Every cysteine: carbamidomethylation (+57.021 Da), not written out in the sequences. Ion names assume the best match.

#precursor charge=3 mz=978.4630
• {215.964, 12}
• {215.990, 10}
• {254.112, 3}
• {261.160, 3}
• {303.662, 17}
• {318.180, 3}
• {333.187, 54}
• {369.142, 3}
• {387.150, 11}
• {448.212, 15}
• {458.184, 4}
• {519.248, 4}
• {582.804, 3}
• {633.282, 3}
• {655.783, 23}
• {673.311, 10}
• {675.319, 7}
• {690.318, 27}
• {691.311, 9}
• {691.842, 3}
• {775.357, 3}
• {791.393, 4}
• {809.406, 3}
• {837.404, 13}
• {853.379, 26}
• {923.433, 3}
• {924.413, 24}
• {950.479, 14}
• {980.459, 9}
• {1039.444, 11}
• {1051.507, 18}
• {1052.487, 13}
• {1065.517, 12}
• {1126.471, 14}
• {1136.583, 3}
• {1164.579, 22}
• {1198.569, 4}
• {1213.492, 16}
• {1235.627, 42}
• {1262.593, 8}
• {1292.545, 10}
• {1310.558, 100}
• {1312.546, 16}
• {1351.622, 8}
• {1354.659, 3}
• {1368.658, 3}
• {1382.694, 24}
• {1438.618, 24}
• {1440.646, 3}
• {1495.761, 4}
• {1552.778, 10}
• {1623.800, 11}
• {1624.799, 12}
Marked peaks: 333.187 = y3 | 448.212 = y4 | 519.248 = y5 | 690.318 = y7 | 853.379 = y8 | 924.413 = y9 | 1039.444 = y10 | 1126.471 = y11 | 1213.492 = y12 | 1310.558 = y13 | 655.783 = y13 2+ | 691.311 = y14 2+ | 1438.618 = y15 | 837.404 = b8 | 950.479 = b9 | 1065.517 = b10 | 1164.579 = b11 | 582.804 = b11 2+ | 1235.627 = b12 | 1382.694 = b13 | 691.842 = b13 2+ | 1495.761 = b14 | 1552.778 = b15 | 1292.545 = y13-H2O | 1136.583 = a11 | 261.160 = int(FL) | 318.180 = int(VAF) | 387.150 = int(PSSD) | 458.184 = int(PSSDA)
First choice: AIATDDIHIDVAFLGAPSSDAYGNAN(deam)GTR - 98%
PTMs: deamidation on N26; Precursor error: -5.7 ppm; Matched intensity: 74%; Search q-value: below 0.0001; From protein: Citrate lyase alpha chain (citF, A0AAX1K3X1); Position in protein: 154-182; Protein's organism: Streptococcus mutans; Measured neutral mass: 2932.367 Da; Order taken from the database: A1-H8, G23-N24, G27-R29

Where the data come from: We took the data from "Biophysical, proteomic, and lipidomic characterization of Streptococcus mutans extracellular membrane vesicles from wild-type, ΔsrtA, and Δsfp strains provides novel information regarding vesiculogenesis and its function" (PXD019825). The analysed material came from Streptococcus mutans serotype C. Bligh and Dyer protein extraction, trypsin/Lys-C digestion, nanoLC on C18 with a 260 min gradient, Q Exactive HF Orbitrap, label-free, data-dependent acquisition. Recorded for this sample: material: cytoplasmic membrane; medium: Terleckyj defined medium; genotype: wild type. The peptides come from proteins digested with trypsin. Instrument = Q Exactive HF.